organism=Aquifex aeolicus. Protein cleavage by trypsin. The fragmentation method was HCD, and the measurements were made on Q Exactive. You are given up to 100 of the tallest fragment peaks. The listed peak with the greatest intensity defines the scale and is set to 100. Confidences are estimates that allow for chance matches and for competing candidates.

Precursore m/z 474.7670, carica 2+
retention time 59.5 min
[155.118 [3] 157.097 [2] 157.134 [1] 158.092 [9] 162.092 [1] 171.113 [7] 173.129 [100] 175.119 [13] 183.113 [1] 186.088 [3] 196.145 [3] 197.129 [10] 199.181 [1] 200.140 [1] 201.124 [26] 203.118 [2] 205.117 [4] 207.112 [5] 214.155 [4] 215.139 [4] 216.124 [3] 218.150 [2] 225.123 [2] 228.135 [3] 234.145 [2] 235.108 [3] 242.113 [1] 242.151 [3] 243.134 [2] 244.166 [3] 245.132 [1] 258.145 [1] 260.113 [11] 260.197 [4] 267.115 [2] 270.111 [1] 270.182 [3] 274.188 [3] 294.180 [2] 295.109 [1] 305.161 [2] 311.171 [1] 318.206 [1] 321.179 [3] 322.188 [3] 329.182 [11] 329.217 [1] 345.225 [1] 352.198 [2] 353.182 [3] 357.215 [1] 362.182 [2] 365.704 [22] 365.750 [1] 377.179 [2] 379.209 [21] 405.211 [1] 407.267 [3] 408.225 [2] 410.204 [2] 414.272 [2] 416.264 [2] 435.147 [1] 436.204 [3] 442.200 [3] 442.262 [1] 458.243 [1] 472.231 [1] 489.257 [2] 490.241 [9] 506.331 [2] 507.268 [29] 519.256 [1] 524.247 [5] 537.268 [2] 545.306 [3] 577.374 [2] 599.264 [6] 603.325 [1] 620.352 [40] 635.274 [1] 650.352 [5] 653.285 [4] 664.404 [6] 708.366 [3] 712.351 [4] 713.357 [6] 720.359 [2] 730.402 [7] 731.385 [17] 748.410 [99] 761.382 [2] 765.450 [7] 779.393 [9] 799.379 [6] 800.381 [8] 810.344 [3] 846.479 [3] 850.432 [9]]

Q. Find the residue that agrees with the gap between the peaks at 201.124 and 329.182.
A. A gap of 128.058 fits glutamine (Q), residue mass 128.059.

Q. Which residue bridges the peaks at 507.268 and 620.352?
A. The gap amounts to 113.084; the matching residue is leucine or isoleucine (L/I) at residue mass 113.084.

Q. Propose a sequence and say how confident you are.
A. TVQIQGFR - 0.99

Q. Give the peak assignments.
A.
158.092: y1-NH3
173.129: a2
175.119: y1
183.113: b2-H2O
186.088: internal-QG
200.140: internal-VQ-CO
201.124: b2
214.155: internal-QI-CO
228.135: internal-VQ
242.151: internal-QI
305.161: y2-NH3
311.171: b3-H2O
322.188: y2
329.182: b3
362.182: y3-NH3
379.209: y3
414.272: a4
442.262: b4
489.257: y4-H2O
490.241: y4-NH3
507.268: y4
603.325: y5-NH3
620.352: y5
731.385: y6-NH3
748.410: y6

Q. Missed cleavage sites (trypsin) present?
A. No missed sites.

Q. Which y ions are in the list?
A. y1, y2, y3, y4, y5 and y6.

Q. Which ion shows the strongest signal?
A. mz=173.129; ion=a2; description=the first 2 residues (TV), charge 1+, minus CO